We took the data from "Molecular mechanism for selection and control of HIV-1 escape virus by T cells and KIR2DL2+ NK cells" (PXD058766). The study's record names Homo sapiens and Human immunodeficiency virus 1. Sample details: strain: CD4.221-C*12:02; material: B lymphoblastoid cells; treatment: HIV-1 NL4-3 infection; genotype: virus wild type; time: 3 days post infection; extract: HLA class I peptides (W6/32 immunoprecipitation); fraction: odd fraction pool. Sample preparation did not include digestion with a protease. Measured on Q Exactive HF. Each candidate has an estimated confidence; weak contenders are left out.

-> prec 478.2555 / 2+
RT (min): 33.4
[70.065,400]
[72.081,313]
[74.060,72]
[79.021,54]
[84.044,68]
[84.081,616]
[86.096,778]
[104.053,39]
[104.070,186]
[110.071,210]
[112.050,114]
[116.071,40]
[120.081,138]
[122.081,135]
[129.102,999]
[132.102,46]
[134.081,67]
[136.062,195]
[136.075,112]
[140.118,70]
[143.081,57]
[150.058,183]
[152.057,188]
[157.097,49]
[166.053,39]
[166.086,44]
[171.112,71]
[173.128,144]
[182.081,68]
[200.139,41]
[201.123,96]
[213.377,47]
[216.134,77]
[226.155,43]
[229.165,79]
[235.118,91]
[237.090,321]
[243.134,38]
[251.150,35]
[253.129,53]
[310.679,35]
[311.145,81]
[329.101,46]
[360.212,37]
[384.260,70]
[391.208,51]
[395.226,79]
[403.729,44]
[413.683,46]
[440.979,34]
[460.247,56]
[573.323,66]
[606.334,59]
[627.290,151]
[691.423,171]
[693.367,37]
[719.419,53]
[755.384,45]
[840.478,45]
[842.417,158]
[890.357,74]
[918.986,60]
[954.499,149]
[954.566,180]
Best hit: LSKPHGVSM (confidence 99%)
Modifications: none | Theoretical neutral mass: 954.4957 Da | Matched intensity: 47% | Residues the ladder does not order: P4-G6
Ion assignments:
m/z 70.065: immonium P
m/z 72.081: immonium V
m/z 84.081: immonium K-NH3
m/z 86.096: immonium L/I
m/z 104.053: immonium M
m/z 110.071: immonium H
m/z 150.058: y(1)
m/z 173.128: a(2)
m/z 201.123: b(2)
m/z 237.090: y(2)
m/z 310.679: b(6)^2+
m/z 360.212: b(7)^2+
m/z 391.208: internal-PHGV
m/z 403.729: b(8)^2+
m/z 627.290: y(6)
m/z 691.423: a(7)
m/z 719.419: b(7)
m/z 755.384: y(7)
m/z 842.417: y(8)